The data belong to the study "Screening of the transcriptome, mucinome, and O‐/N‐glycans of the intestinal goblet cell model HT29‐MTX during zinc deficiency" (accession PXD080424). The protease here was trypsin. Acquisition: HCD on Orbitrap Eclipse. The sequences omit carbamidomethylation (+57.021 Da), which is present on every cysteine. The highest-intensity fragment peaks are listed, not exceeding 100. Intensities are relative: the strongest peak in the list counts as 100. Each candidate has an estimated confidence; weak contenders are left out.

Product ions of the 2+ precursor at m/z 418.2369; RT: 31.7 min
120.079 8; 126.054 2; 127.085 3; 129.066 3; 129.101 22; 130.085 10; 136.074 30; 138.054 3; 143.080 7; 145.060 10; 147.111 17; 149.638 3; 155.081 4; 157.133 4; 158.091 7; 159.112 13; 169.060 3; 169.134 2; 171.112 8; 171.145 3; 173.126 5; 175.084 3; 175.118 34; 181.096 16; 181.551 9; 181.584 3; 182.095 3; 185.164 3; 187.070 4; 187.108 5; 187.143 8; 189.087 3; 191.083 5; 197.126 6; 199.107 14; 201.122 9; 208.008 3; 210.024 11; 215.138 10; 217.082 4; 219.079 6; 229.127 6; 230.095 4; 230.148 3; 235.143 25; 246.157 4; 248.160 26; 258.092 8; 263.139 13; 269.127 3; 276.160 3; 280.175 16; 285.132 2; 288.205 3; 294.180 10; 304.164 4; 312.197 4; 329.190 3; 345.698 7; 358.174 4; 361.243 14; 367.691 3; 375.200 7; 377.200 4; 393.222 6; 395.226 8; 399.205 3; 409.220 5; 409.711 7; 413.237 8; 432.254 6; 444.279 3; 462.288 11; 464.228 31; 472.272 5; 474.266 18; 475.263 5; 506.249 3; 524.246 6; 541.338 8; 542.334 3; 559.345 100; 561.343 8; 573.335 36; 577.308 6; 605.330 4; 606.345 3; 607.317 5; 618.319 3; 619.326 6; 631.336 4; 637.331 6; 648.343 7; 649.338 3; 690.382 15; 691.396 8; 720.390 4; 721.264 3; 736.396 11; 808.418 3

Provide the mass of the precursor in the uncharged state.
Taking the proton mass 1.00728 off the m/z and then multiplying by 2 gives 834.459 Da.

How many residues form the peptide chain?
Length: 7 residues.

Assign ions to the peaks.
175.118: y1+, 304.164: y2+, 375.200: y3+, 474.266: y4+, 573.335: y5+, 736.396: y6+, 263.139: b2+, 158.091: y1-NH3+, 358.174: y3-NH3+, 229.127: y4-NH3++, 235.143: a2+, 136.074: Imm-Y

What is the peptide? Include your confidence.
{"VYVVAER": "99%"}

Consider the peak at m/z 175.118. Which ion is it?
That's y1+ at m/z 175.118, in other words the last residue (R), charge 1+.

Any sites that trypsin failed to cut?
No.

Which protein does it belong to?
Sonic hedgehog protein (SHH, Q15465), residues 315 to 321.